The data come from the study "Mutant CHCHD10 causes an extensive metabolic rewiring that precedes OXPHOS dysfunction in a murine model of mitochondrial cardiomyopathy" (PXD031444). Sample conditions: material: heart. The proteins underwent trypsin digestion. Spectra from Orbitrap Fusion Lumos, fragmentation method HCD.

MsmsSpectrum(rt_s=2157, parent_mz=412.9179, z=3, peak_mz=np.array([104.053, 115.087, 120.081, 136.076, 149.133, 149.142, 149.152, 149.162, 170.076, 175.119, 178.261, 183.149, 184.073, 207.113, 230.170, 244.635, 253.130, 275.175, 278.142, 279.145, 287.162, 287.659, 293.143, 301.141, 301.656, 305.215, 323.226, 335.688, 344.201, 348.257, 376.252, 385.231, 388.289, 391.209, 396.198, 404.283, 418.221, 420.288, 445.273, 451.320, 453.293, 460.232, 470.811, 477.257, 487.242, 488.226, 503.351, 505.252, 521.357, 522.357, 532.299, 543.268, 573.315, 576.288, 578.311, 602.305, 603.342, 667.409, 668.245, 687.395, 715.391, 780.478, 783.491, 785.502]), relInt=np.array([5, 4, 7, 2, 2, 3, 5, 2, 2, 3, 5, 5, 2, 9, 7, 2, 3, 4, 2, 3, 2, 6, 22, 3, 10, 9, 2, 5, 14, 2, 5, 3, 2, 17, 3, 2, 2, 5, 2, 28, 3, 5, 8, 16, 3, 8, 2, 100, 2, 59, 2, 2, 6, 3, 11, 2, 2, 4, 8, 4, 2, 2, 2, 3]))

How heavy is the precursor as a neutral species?
Take the m/z, subtract 1.00728, multiply what remains by 3, and you get 1235.732 Da.

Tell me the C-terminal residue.
Lysine, written K.

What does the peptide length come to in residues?
Number of residues: 8.

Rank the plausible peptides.
1. SFRNPLAK(tmtpro) [fairly high, 95%]

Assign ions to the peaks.
120.081 → immonium F
207.113 → a2
253.130 → b4++
293.143 → b5-NH3++
301.656 → b5++
305.215 → whole tag
391.209 → b3
418.221 → internal FRN
451.320 → y1
477.257 → a4
487.242 → b4-H2O
488.226 → b4-NH3
505.252 → b4
522.357 → y2
602.305 → b5
687.395 → a6
715.391 → b6

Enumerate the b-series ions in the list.
b3, b4, b5 and b6.

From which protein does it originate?
Alpha-enolase (Eno1, P17182), residues 427 to 434.